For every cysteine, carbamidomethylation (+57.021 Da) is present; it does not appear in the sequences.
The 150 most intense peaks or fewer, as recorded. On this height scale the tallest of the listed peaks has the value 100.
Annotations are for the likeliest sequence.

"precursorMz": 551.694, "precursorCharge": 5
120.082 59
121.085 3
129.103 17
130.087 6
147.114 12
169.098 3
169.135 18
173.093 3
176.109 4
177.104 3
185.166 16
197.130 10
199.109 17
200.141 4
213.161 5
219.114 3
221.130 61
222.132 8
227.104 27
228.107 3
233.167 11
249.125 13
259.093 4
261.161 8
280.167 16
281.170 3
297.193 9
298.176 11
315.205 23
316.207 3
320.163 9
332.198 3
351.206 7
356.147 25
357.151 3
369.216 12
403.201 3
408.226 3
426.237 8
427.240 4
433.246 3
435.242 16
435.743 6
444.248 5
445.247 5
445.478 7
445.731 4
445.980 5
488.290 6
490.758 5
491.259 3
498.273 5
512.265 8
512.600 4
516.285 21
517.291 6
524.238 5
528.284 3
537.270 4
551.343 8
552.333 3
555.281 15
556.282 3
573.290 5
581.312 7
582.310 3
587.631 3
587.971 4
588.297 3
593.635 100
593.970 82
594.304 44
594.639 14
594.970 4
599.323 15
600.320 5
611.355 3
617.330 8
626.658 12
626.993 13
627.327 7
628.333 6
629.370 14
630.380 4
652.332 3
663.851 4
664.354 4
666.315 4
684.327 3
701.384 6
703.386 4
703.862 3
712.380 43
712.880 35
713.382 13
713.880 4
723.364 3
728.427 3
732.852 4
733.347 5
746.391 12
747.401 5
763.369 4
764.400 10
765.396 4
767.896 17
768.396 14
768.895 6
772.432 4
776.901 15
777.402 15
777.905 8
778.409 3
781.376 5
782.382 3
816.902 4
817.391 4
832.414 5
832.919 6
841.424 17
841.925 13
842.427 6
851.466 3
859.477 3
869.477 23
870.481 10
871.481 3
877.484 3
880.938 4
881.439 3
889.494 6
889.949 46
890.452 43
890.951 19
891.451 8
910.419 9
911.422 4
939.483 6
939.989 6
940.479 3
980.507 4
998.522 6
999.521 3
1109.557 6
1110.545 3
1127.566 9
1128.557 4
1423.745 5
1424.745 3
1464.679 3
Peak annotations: F immonium at 120.08, F immonium 13C at 121.09, y1-18 at 129.10, y1-17 at 130.09, y1 at 147.11, internal PA at 169.10, internal PV-28 at 169.14, internal TA at 173.09, internal IV-28 at 185.17, internal PV at 197.13, internal PE-28 at 199.11, y2-18 at 200.14, internal IV at 213.16, internal AF at 219.11, a2 at 221.13, a2 13C at 222.13, internal PE at 227.10, internal PE 13C at 228.11, internal FI-28 at 233.17, b2 at 249.13, internal EE at 259.09, internal FI at 261.16, y3-18 at 297.19, y3-17 at 298.18, y3 at 315.21, y3 13C at 316.21, internal TAF at 320.16, internal AFI at 332.20, internal PEE at 356.15, internal PEE 13C at 357.15, internal PVTA at 369.22, y4-18 at 426.24, y4-18 13C at 427.24, internal TAFI at 433.25, y8^2 at 435.24, y8^2 13C at 435.74, y4 at 444.25, internal FPVT at 445.25, y9-18^2 at 490.76, y9-18^2 13C at 491.26, internal PVTAF at 516.29, internal PVTAF 13C at 517.29, internal PEEPA at 524.24, b5-18 at 528.28, y5-18 at 555.28, y5-18 13C at 556.28, y5 at 573.29, y16^3 at 593.64, y16^3 13C at 593.97, y16^3 13C2 at 594.30, y16^3 13C3 at 594.64, b6-18 at 599.32, b6 at 617.33, y17^3 at 626.66, y17^3 13C at 626.99, y17^3 13C2 at 627.33, internal PVTAFI at 629.37, internal PEEPAK at 652.33, y12^2 at 663.85, y12^2 13C at 664.35, y6 at 701.38, y13-17^2 at 703.86, y13^2 at 712.38, y13^2 13C at 712.88, y13^2 13C2 at 713.38, y13^2 13C3 at 713.88, b7-18 at 746.39, b7-18 13C at 747.40, b7 at 764.40, y14-18^2 at 767.90, y14-18^2 13C at 768.40, y14-18^2 13C2 at 768.90, y7 at 772.43, y14^2 at 776.90, y14^2 13C at 777.40, y14^2 13C2 at 777.91, y14^2 13C3 at 778.41, y15-18^2 at 832.41, y15-18^2 13C at 832.92, y15^2 at 841.42, y15^2 13C at 841.93, y15^2 13C2 at 842.43, y8-18 at 851.47, b8-18 at 859.48, y8 at 869.48, y8 13C at 870.48, y8 13C2 at 871.48, b8 at 877.48, y16-18^2 at 880.94, y16-18^2 13C at 881.44, y16^2 at 889.95, y16^2 13C at 890.45, y16^2 13C2 at 890.95, y16^2 13C3 at 891.45, y17^2 at 939.48, y17^2 13C at 939.99, y9-18 at 980.51, y9 at 998.52, y9 13C at 999.52, y10-18 at 1109.56, y10-17 at 1110.55, y10 at 1127.57, y13 at 1423.75, y13 13C at 1424.75
What it could be:
  TFPVTAFIVPEEPAKEEPAKEEPAK: 0.99
Calculated mass: 2753.4164 Da
Backbone bonds with an ion: 18 of 24
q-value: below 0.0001
From protein: Uncharacterized protein (AXX17_At1g09210, A0A178W8C5)
Residues: 130-154

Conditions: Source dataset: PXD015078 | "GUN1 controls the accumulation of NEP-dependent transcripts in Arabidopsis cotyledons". The specimen is from Arabidopsis thaliana. Proteins were subjected to digestion with trypsin. Instrument: Q Exactive.